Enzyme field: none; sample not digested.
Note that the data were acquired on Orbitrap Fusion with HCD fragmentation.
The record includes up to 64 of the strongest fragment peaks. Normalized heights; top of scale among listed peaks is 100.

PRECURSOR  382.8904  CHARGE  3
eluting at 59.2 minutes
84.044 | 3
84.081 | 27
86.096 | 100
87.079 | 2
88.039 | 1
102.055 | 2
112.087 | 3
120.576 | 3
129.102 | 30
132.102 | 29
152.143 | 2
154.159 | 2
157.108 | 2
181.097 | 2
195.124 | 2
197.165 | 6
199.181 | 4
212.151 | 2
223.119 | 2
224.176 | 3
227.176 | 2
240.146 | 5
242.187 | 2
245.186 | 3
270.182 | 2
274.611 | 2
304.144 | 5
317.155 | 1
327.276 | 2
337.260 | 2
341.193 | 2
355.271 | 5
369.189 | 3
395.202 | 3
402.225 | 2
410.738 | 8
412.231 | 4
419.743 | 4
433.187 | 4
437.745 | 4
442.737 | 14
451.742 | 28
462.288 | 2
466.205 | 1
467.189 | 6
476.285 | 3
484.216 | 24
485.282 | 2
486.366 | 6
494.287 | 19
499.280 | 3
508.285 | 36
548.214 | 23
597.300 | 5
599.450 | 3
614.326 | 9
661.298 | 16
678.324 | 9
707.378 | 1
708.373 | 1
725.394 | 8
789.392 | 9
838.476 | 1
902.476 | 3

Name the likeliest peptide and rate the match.
1. RM[Oxidation]EDIKILI | secure

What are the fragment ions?
84.04 → Imm-E-18
84.08 → Imm-K-17
86.10 → Imm-L/I
88.04 → Imm-D
102.06 → Imm-E
112.09 → Imm-R-17
132.10 → y1
227.18 → y2-18
240.15 → b2-64
242.19 → int(IK)
245.19 → y2
274.61 → b4(2+)
304.14 → b2
355.27 → int(IKI)
369.19 → b3-64
395.20 → b6(2+)
433.19 → b3
442.74 → b7-18(2+)
451.74 → b7(2+)
484.22 → b4-64
486.37 → y4
499.28 → b8-18(2+)
508.29 → b8(2+)
548.21 → b4
597.30 → b5-64
599.45 → y5
661.30 → b5
725.39 → b6-64
789.39 → b6
838.48 → b7-64
902.48 → b7